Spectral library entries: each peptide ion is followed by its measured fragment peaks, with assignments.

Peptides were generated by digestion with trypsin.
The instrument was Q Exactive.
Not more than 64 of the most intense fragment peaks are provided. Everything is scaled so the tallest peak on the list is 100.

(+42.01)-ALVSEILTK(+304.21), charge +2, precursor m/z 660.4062
102.055 1 imm. E
129.102 2
139.086 4
141.093 4
143.101 3
145.099 2
145.109 2
147.110 5
149.116 6
157.096 1
169.097 4 internal-VS-H2O
185.164 6 internal-LV-CO
187.107 4 internal-VS
189.087 1 internal-SE-CO
199.071 1 internal-SE-H2O
199.144 1 a2
201.182 9
203.183 11
205.190 11
213.159 3 internal-LV
215.138 3 internal-LT
217.081 9 internal-SE
219.192 8
221.194 9
223.201 11
227.138 100 b2
282.180 12 internal-LVS-H2O
298.137 6 internal-VSE-H2O
298.211 13 a3
300.190 4 internal-LVS
305.208 4
312.155 3 internal-SEI-H2O
316.149 1 internal-VSE
326.206 57 b3
330.166 7 internal-SEI
334.177 2
395.228 29 b4-H2O
411.223 1
413.239 9 b4
429.238 2
450.309 2
451.312 36 y1
524.271 19 b5-H2O
542.276 5 b5
551.356 3
552.360 41 y2
647.432 2 y3-H2O
655.366 1 b6
664.441 2
665.443 32 y3
778.528 11 y4
907.570 5 y5
994.603 14 y6
995.593 5
Confidence: secure